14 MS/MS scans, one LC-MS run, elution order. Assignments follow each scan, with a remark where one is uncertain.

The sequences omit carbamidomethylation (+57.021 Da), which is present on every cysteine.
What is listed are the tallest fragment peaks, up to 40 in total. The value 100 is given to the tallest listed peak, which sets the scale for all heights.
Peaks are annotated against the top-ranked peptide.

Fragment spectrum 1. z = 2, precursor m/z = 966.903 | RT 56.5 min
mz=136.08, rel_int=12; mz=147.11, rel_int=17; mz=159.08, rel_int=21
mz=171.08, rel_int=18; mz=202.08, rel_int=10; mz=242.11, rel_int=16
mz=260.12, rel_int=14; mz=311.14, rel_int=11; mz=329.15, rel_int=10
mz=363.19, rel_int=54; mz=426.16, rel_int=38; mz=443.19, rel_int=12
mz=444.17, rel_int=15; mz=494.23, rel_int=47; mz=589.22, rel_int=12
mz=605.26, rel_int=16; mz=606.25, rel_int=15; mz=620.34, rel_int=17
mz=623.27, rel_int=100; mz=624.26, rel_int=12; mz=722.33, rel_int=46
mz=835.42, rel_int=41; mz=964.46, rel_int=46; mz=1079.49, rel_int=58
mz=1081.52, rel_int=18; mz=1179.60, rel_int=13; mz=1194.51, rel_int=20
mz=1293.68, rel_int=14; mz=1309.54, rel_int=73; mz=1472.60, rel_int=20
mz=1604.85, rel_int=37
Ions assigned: -
Best match: none found
Neutral mass: 1931.791 Da

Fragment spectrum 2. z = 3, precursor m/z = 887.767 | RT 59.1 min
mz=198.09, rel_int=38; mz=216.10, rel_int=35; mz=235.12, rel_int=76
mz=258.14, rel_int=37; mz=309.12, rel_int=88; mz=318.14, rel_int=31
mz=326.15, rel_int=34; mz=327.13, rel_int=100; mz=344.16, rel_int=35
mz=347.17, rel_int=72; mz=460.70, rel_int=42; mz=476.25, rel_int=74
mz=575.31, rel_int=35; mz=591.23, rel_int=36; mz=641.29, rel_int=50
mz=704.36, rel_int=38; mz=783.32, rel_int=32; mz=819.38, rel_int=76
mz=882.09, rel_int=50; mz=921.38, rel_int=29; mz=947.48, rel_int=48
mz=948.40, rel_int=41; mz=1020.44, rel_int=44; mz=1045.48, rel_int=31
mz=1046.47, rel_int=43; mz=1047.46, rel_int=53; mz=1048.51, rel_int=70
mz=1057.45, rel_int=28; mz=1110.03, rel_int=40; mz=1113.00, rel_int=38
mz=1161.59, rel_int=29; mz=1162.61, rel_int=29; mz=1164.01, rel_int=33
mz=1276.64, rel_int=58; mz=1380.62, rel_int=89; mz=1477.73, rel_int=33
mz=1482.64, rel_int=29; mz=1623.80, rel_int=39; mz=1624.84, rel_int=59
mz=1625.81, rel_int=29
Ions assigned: -
Best match: unidentified
Neutral mass: 2660.279 Da

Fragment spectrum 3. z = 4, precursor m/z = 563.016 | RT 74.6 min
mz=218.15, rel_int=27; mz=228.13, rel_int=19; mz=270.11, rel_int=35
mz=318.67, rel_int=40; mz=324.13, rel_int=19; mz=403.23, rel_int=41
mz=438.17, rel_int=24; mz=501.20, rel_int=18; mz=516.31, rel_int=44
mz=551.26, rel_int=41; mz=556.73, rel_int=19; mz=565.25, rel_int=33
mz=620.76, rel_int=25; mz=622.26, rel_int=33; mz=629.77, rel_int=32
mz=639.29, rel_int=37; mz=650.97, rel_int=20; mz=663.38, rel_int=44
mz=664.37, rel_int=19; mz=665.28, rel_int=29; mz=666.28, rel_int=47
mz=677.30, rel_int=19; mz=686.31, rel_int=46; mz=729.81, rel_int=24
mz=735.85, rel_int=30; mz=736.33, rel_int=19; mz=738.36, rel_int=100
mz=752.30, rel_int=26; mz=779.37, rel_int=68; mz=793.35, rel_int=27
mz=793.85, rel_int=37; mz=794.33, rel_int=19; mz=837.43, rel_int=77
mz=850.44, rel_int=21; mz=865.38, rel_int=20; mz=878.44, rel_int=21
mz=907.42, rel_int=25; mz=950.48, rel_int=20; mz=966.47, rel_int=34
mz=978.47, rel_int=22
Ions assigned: -
Best match: unidentified
Neutral mass: 2248.035 Da

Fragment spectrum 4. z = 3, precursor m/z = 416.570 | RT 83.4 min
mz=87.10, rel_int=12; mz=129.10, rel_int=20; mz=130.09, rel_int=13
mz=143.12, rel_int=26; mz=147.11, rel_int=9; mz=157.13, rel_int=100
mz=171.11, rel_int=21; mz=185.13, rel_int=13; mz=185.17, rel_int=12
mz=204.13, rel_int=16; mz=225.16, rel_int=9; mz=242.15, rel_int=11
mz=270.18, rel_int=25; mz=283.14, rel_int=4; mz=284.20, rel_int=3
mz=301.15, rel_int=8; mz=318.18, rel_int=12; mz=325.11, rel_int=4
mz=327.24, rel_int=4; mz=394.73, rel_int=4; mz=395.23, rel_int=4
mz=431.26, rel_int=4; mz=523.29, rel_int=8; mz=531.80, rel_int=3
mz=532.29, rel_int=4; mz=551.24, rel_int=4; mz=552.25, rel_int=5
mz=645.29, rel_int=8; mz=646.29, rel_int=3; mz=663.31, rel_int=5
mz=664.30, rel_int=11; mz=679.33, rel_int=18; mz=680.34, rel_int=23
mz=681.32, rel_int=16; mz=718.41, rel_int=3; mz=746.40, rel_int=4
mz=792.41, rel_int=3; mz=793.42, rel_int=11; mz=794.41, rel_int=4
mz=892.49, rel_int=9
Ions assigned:
m/z 147.11: y1
m/z 746.40: y6
m/z 532.29: y9^2
m/z 185.13: b2
m/z 242.15: b3
m/z 129.10: y1-18
m/z 130.09: y1-17
m/z 523.29: y9-18^2
m/z 157.13: a2
Best match: LAGFIQIKDDK
Estimated confidence: about even
Neutral mass: 1246.688 Da

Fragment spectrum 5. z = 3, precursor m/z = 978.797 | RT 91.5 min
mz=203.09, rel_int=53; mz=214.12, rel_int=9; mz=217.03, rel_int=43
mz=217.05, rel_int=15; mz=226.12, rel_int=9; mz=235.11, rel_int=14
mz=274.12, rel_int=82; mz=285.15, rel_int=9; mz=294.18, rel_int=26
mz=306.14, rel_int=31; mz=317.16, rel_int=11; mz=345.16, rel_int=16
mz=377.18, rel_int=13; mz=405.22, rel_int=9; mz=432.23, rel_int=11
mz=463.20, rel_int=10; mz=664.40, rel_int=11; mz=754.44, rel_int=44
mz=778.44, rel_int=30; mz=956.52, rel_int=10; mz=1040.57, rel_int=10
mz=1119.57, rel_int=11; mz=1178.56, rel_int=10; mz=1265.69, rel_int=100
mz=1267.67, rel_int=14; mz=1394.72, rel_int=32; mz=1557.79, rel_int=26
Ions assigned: -
Best match: unassigned
Neutral mass: 2933.369 Da

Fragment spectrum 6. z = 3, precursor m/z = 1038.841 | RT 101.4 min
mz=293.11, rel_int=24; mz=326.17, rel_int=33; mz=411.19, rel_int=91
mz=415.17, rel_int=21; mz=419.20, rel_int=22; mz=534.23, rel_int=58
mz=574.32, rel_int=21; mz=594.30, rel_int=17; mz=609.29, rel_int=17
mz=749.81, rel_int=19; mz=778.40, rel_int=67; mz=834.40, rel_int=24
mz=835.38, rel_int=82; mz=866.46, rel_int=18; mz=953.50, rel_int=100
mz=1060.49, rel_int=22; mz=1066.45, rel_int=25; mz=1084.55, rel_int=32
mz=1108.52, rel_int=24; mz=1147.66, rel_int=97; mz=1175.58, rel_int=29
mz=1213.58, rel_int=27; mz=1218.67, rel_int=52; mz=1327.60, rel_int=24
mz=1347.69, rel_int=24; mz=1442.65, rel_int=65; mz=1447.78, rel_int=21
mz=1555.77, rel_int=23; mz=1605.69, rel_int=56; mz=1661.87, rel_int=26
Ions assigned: -
Best match: no reliable match
Neutral mass: 3113.501 Da

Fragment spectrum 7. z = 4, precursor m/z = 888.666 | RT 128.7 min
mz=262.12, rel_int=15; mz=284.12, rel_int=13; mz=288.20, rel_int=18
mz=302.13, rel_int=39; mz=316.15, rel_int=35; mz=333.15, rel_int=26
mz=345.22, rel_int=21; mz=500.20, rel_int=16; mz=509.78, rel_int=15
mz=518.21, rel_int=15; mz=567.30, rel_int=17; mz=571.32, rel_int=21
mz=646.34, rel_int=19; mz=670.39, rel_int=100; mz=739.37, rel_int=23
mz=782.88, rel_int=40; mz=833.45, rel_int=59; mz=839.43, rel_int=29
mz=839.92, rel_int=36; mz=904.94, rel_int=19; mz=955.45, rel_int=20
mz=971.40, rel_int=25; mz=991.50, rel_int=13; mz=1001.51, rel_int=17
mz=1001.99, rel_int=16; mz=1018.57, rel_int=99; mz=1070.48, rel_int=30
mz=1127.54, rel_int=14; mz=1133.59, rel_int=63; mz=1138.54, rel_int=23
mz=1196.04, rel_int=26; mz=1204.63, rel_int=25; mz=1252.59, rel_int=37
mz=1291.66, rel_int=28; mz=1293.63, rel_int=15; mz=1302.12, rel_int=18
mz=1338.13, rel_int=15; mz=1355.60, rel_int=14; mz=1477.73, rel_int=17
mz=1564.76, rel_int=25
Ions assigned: -
Best match: unidentified
Neutral mass: 3550.635 Da

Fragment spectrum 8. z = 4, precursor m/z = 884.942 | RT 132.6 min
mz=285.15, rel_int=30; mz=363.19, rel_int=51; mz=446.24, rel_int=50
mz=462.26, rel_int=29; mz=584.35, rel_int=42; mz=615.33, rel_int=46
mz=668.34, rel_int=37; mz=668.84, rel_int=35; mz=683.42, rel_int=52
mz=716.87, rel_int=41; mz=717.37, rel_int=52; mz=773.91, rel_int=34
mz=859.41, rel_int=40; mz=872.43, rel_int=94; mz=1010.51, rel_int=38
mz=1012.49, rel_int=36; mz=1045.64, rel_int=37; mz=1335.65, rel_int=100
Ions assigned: -
Best match: no peptide assigned
Neutral mass: 3535.739 Da

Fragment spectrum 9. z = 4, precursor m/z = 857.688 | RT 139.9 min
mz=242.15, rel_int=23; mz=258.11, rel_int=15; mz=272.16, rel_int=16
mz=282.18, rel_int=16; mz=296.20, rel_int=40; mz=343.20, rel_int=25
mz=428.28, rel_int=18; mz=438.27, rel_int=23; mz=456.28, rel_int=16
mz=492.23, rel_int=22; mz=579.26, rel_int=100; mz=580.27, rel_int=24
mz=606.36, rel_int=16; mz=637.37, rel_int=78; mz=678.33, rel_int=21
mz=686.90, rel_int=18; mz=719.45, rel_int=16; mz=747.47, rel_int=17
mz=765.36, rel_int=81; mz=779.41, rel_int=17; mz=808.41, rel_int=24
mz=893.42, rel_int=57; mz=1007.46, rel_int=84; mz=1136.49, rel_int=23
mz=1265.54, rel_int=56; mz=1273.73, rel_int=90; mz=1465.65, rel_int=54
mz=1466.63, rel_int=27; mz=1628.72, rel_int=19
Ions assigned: -
Best match: no peptide assigned
Neutral mass: 3426.723 Da
Some peaks fit a peptide that may have been co-isolated: ITVAAPIAVTGESALAGIYYSLEENGASVSEESK/4 at m/z 857.43, with b5 456.28, y4 492.23, y6 678.33, y7 765.36, y9 893.42, y10 1007.46, y15 1628.72

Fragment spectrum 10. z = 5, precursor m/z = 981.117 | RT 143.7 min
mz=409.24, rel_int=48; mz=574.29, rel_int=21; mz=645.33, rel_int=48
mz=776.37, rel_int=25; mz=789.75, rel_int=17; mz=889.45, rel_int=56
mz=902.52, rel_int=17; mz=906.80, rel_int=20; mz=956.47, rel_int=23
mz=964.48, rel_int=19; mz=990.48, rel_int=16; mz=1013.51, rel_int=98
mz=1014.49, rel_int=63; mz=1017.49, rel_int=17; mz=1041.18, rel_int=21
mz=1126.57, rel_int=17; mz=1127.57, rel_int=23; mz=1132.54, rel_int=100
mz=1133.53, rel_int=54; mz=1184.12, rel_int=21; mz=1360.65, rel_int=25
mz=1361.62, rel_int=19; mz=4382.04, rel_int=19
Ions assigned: -
Best match: no confident match
Neutral mass: 4900.549 Da

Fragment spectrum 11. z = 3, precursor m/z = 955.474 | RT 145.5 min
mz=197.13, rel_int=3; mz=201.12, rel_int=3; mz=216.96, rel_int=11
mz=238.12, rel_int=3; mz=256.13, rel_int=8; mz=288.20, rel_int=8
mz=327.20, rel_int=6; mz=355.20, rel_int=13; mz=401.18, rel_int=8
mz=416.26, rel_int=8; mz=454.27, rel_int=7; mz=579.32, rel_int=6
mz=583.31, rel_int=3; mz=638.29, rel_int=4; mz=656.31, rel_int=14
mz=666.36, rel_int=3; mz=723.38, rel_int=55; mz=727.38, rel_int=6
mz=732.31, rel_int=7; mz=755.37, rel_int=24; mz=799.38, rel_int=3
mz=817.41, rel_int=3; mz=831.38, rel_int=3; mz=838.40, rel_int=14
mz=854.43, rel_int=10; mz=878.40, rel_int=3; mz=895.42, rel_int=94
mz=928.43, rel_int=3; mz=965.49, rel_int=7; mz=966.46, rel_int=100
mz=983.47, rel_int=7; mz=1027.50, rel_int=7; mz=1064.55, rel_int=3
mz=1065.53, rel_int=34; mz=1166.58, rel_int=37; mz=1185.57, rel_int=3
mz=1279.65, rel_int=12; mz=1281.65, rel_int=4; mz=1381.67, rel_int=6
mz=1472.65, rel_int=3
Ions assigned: -
Best match: not identified
Neutral mass: 2863.400 Da

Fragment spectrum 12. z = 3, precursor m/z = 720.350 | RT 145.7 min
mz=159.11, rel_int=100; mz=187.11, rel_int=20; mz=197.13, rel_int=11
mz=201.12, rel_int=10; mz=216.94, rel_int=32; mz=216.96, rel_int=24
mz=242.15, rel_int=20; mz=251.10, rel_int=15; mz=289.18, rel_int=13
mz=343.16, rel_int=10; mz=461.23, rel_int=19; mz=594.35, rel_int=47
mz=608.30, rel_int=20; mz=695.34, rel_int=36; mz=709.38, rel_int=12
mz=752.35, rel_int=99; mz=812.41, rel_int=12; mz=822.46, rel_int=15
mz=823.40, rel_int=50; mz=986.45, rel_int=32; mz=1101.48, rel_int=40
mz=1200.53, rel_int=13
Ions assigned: -
Best match: no reliable match
Neutral mass: 2158.028 Da

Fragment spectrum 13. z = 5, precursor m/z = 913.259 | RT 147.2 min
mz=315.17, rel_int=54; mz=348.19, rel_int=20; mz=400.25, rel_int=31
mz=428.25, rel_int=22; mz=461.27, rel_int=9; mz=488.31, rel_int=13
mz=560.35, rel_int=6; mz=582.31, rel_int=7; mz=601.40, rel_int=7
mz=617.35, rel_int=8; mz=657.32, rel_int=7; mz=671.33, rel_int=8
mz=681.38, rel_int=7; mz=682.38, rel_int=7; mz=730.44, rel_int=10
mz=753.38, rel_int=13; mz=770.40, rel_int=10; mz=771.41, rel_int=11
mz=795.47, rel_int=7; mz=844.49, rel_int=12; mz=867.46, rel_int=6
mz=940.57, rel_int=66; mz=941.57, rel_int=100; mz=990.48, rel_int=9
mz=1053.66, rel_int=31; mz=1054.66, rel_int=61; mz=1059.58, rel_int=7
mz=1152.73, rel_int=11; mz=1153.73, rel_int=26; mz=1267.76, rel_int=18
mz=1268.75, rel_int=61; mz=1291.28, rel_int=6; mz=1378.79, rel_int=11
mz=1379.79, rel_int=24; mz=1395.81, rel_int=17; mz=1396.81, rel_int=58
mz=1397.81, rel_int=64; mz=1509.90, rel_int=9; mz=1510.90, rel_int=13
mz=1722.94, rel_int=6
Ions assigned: -
Best match: not identified
Neutral mass: 4561.259 Da
Some peaks fit a peptide that may have been co-isolated: ISNIQDVLPLLEEVLK/2 at m/z 912.03, with b3 315.17, b4 428.25, y5 617.35, b6 671.33, b7 770.40, y8 940.57, y9 1053.66, y10 1152.73, y11 1267.76, y12 1395.81

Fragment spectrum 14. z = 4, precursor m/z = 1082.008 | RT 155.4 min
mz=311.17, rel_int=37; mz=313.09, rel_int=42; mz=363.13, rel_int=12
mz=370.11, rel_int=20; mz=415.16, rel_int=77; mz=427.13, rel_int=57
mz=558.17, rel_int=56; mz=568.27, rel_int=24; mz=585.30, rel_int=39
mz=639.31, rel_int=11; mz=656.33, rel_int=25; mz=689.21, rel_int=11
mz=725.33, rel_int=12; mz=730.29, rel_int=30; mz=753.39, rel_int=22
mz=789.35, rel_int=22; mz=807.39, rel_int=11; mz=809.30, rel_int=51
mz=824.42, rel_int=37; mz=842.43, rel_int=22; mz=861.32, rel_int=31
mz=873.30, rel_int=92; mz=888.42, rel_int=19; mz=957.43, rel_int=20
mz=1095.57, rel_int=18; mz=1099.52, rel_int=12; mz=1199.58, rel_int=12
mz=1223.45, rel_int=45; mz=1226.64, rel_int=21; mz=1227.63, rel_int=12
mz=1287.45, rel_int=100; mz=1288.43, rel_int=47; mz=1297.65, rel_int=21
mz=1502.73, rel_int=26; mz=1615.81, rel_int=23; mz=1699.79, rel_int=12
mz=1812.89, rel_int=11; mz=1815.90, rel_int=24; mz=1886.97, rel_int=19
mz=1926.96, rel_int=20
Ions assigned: -
Best match: no reliable match
Neutral mass: 4324.003 Da

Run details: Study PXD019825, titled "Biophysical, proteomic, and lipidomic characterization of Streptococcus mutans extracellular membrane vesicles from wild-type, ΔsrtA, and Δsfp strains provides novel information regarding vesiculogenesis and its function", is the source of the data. Source species: Streptococcus mutans serotype C. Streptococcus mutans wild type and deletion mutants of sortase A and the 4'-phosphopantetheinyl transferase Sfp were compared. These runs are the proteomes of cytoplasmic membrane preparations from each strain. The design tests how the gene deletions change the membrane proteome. Sample conditions: material: cytoplasmic membrane; medium: Terleckyj defined medium; genotype: srtA deletion. Digestion of the proteins employed trypsin. MS/MS acquired on Q Exactive HF.